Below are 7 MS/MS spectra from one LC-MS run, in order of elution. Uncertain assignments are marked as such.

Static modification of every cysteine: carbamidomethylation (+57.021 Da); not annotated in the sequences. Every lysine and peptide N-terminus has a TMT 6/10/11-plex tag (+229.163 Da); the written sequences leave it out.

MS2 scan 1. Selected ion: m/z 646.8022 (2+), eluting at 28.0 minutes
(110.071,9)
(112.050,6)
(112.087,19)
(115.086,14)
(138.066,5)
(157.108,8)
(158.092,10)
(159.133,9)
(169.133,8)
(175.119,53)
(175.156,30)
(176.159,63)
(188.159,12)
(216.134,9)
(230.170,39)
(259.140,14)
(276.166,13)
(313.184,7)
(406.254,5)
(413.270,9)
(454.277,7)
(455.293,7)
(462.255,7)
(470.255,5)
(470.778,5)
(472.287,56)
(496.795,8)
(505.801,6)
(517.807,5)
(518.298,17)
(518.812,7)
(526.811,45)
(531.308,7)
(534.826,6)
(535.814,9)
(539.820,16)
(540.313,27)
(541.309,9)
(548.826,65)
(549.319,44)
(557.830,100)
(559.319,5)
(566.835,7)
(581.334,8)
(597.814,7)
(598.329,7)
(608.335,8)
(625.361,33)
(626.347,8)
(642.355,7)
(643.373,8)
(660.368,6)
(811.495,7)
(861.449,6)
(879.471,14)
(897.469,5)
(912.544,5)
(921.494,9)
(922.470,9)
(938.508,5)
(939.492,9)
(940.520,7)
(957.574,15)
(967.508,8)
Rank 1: S[Phospho]RTS[Phospho]PVTR
Probability correct: 0.85
Alternatives: S[Phospho]RT[Phospho]SPVTR (prob. 0.10)
Positional isomers that this scan does not fully resolve.
Modifications: phosphorylation on S1 and phosphorylation on S4
Elemental formula: C44[13C]4H88N15[15N]O21P2
Measured neutral mass: 1291.590 Da
Matched peaks for the leading candidate: imm R-NH3 (112.09) | y1-H2O (157.11) | y1-NH3 (158.09) | y1 (175.12) | whole tag (230.17) | y2-NH3 (259.14) | y2 (276.17) | y4-H2O (454.28) | b2-H3PO4 (455.29) | y4 (472.29) | y5-H3PO4 (541.31) | precursor-H3PO4(2+) (597.81) | y6-H3PO4 (642.36)

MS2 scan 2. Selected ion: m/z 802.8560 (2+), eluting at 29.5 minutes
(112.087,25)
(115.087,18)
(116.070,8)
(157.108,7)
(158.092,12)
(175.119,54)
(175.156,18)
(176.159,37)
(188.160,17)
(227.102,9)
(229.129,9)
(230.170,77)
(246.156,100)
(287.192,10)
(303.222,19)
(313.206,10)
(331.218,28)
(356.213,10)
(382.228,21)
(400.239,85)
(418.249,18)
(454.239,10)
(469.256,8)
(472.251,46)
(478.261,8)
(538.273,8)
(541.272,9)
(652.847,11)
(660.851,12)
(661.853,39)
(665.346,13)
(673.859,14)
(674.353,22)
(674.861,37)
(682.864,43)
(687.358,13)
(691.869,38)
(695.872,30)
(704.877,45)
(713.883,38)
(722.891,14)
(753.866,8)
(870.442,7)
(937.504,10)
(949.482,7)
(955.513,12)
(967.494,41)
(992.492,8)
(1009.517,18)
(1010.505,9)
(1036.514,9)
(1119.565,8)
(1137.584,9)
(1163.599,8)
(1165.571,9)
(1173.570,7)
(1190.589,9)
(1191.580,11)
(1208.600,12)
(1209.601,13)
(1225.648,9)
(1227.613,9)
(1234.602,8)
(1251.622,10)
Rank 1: TS[Phospho]PGGRTS[Phospho]PEAR
Probability correct: 0.75
Alternatives: TSPGGRT[Phospho]S[Phospho]PEAR (prob. 0.20)
Positional isomers that this scan does not fully resolve.
Measured neutral mass: 1603.697 Da
Matched peaks for the leading candidate: imm R-NH3 (112.09) | y1-H2O (157.11) | y1-NH3 (158.09) | y1 (175.12) | y2-NH3 (229.13) | whole tag (230.17) | y2 (246.16) | a1 (303.22) | b1 (331.22) | b2-H3PO4 (400.24) | y4-H2O (454.24) | internal PGGRT (469.26) | y4 (472.25) | y5-H3PO4 (541.27) | precursor-H3PO4(2+) (753.87) | y10-H3PO4 (1009.52)

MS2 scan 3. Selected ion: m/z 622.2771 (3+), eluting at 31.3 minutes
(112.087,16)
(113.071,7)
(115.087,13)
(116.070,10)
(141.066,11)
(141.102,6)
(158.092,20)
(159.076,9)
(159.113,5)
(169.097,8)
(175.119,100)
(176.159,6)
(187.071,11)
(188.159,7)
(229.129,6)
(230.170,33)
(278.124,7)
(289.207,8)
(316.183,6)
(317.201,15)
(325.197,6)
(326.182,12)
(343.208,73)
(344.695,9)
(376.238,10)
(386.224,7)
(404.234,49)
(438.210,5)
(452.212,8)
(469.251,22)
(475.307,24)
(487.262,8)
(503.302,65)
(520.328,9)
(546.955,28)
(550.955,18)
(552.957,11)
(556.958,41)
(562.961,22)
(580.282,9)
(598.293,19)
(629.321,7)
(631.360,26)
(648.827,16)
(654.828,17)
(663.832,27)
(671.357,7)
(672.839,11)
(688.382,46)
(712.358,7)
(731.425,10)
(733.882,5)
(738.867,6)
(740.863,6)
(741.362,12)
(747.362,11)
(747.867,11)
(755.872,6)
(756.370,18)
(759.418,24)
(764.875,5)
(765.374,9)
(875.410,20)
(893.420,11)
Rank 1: SSVQGASS[Phospho]REGS[Phospho]PAR
Probability correct: 0.55
Alternatives: SSVQGAS[Phospho]SREGS[Phospho]PAR (prob. 0.45)
Positional isomers that this scan does not fully resolve.
Measured neutral mass: 1863.809 Da
Matched peaks for the leading candidate: imm R-NH3 (112.09) | internal AS-H2O (141.07) | internal PA-CO (141.10) | y1-NH3 (158.09) | internal AS (159.08) | internal PA (169.10) | y1 (175.12) | internal EG (187.07) | y2-NH3 (229.13) | whole tag (230.17) | a1 (289.21) | b1 (317.20) | y3-H2O (325.20) | y3-NH3 (326.18) | y3 (343.21) | a2 (376.24) | b2-H2O (386.22) | b2 (404.23) | y5-H3PO4 (469.25) | a3 (475.31) | b3 (503.30) | y6-H3PO4 (598.29) | b11-H3PO4(2+) (629.32) | b4 (631.36) | b5-NH3 (671.36) | b5 (688.38) | a6 (731.43) | b6 (759.42)

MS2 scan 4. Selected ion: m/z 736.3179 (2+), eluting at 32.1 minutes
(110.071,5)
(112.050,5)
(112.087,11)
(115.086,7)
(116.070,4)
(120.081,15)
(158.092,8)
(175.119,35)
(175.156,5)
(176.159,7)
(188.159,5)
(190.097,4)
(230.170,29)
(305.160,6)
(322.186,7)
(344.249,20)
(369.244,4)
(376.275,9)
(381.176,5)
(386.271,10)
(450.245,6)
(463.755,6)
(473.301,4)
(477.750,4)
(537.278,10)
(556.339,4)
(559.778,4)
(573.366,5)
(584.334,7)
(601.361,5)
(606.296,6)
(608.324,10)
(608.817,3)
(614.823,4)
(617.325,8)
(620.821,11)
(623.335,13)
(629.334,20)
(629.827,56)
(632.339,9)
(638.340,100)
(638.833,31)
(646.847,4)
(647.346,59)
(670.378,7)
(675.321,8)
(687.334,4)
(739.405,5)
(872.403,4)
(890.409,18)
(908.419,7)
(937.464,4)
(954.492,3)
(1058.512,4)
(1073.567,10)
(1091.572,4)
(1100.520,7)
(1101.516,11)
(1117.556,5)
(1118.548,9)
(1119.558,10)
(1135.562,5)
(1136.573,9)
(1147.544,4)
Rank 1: RSQS[Phospho]S[Phospho]SQFR
Probability correct: 0.90
Alternatives: RSQS[Phospho]SS[Phospho]QFR (prob. 0.05)
Positional isomers that this scan does not fully resolve.
Modifications: phosphorylation on S4 and phosphorylation on S5
Elemental formula: C51[13C]4H93N18[15N]O24P2
Measured neutral mass: 1470.621 Da
Matched peaks for the leading candidate: imm R-NH3 (112.09) | imm F (120.08) | y1-NH3 (158.09) | y1 (175.12) | whole tag (230.17) | y2-NH3 (305.16) | y2 (322.19) | b1 (386.27) | y3 (450.25) | b2 (473.30) | y4 (537.28) | a3 (573.37) | b3-NH3 (584.33) | b3 (601.36) | y5-H3PO4 (606.30) | b4-H3PO4 (670.38) | precursor-H3PO4(2+) (687.33)

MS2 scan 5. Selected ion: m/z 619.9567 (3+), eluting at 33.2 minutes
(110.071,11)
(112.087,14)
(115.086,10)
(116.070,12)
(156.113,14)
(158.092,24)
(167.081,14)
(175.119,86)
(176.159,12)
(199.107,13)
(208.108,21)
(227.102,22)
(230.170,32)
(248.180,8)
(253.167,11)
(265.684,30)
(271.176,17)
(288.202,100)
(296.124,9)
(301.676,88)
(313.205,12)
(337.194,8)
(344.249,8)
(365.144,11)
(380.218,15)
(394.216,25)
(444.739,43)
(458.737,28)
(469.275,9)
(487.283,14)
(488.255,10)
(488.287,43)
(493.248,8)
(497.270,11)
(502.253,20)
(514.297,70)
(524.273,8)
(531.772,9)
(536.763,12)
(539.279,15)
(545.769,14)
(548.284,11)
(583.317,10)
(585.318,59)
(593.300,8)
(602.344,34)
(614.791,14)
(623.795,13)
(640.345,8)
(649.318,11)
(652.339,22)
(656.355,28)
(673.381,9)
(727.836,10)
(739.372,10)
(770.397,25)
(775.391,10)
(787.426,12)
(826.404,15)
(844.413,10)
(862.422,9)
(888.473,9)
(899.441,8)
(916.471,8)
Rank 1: RTDANESSSS[Phospho]PEIR
Probability correct: 0.55
Alternatives: RTDANES[Phospho]SSSPEIR (prob. 0.40)
Positional isomers that this scan does not fully resolve.
Measured neutral mass: 1856.848 Da
Matched peaks for the leading candidate: imm R-NH3 (112.09) | y1-NH3 (158.09) | y1 (175.12) | internal PE-CO (199.11) | internal PE (227.10) | whole tag (230.17) | y2-NH3 (271.18) | y2 (288.20) | b3(2+) (301.68) | b4(2+) (337.19) | b5(2+) (394.22) | b6(2+) (458.74) | b7-H2O(2+) (493.25) | y4-NH3 (497.27) | b7(2+) (502.25) | y4 (514.30) | b8-H2O(2+) (536.76) | b8(2+) (545.77) | y5-H3PO4 (583.32) | b3-NH3 (585.32) | b3 (602.34) | b10-H3PO4(2+) (623.80) | b4-NH3 (656.36) | b4 (673.38) | b5-NH3 (770.40) | b5 (787.43) | y8-H3PO4 (844.41) | a6 (888.47) | b6-NH3 (899.44) | b6 (916.47)

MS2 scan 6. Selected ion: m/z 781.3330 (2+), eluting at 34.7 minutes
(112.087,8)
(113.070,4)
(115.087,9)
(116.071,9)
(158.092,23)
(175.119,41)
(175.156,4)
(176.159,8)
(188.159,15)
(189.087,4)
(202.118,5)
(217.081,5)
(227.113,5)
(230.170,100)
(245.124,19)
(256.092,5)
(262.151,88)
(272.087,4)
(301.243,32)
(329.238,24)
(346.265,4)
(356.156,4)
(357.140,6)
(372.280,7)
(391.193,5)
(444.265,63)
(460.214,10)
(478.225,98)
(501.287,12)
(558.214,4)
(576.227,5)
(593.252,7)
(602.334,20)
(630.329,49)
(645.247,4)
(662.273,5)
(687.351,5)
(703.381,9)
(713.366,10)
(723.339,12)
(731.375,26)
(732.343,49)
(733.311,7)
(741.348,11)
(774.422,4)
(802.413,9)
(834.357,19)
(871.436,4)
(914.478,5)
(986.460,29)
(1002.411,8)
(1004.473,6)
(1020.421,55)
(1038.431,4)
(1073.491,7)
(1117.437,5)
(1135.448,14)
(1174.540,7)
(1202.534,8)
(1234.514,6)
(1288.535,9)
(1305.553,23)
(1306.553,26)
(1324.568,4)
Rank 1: VDGETAS[Phospho]DSESR
Probability correct: 0.99
Modifications: phosphorylation on S7
Elemental formula: C55[13C]4H98N16[15N]O30P
Measured neutral mass: 1560.651 Da
Matched peaks: imm R-NH3 (112.09) | y1-NH3 (158.09) | y1 (175.12) | internal SE-CO (189.09) | internal SE (217.08) | whole tag (230.17) | y2-NH3 (245.12) | y2 (262.15) | a1 (301.24) | b1 (329.24) | y3 (391.19) | b2 (444.27) | y4-H2O (460.21) | y4 (478.23) | b3 (501.29) | y5-NH3 (576.23) | y5 (593.25) | a4 (602.33) | b4 (630.33) | y6-H3PO4 (662.27) | a5 (703.38) | b5-H2O (713.37) | b5 (731.38) | precursor-H3PO4(2+) (732.34) | y7-H3PO4 (733.31) | a6 (774.42) | b6 (802.41) | y8-H3PO4 (834.36) | b7-H3PO4 (871.44) | b8-H3PO4 (986.46) | y10-H3PO4 (1020.42) | b9-H3PO4 (1073.49) | y11-H3PO4 (1135.45) | b10-H3PO4 (1202.53)

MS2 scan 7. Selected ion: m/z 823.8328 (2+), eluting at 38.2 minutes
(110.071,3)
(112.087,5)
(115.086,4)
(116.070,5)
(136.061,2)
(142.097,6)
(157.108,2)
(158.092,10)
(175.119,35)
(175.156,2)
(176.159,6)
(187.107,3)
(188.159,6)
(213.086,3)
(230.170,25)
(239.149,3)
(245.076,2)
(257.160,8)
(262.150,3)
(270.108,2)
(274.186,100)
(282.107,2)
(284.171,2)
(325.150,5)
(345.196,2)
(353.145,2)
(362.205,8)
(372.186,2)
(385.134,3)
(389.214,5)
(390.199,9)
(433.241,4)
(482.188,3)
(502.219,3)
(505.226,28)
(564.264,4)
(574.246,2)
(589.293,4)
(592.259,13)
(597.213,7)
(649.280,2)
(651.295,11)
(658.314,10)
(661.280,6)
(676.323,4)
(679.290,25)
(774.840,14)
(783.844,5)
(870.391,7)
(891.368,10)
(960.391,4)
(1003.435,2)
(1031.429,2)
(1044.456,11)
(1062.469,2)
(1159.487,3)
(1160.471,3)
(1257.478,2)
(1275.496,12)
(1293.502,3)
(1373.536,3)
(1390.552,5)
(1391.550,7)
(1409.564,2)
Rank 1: CDSSPDS[Phospho]AEDVR
Probability correct: 0.99
Modifications: phosphorylation on S7
Elemental formula: C58[13C]4H101N17[15N]O30PS
Measured neutral mass: 1645.651 Da
Matched peaks: imm R-NH3 (112.09) | y1-H2O (157.11) | y1-NH3 (158.09) | y1 (175.12) | internal PD (213.09) | whole tag (230.17) | internal ED (245.08) | y2-NH3 (257.16) | y2 (274.19) | a1 (362.21) | y3-NH3 (372.19) | y3 (389.21) | b1 (390.20) | b2 (505.23) | a3 (564.26) | b3-H2O (574.25) | y5 (589.29) | b3 (592.26) | a4 (651.30) | y6-H3PO4 (658.31) | b4-H2O (661.28) | b4 (679.29) | precursor-H3PO4(2+) (774.84) | y8-H3PO4 (870.39) | b6 (891.37) | b7-H3PO4 (960.39) | b8-H3PO4 (1031.43) | y10-H3PO4 (1044.46) | y11-H3PO4 (1159.49) | b9-H3PO4 (1160.47) | b10-H3PO4 (1275.50)

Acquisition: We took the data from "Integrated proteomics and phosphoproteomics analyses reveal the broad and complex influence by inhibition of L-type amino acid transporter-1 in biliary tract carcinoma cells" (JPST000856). In terms of species, the sample is from Homo sapiens. Experimental condition: strain: KKU-100; material: biliary tract cancer cells; extract: IMAC phosphopeptide enrichment. The proteins were cleaved with trypsin. Measured on Q Exactive.